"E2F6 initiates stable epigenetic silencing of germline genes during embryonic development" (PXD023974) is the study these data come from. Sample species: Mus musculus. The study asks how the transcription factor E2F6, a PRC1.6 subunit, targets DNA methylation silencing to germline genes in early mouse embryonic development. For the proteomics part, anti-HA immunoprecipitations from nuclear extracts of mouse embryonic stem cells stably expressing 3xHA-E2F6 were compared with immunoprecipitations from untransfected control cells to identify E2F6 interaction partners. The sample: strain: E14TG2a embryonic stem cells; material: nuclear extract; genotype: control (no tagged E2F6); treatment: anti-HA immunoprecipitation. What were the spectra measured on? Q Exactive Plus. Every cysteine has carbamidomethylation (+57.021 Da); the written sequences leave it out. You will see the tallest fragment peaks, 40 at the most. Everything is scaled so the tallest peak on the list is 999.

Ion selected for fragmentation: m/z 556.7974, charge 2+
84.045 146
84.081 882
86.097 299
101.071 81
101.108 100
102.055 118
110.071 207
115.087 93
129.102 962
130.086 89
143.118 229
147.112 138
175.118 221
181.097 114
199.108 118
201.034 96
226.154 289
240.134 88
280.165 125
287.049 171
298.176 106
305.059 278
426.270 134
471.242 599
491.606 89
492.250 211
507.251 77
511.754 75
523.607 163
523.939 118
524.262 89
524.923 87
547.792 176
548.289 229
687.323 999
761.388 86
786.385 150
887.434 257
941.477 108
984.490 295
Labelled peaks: 84.081 is imm. K-17; 101.108 is a1; 175.118 is y1; 226.154 is b2; 280.165 is internal PTV-18; 298.176 is internal PTV; 426.270 is b4; 547.792 is p-18^2; 548.289 is p-18^2 M+1; 687.323 is y6; 786.385 is y7; 887.434 is y8; 984.490 is y9
Interpretation: KPTVPASCPR (prob. 0.99)
Theoretical neutral mass: 1111.5808 Da
Cleavages seen: 5 of 9
Neutral mass: 1111.580 Da
Stretches of unproven order: P5-P9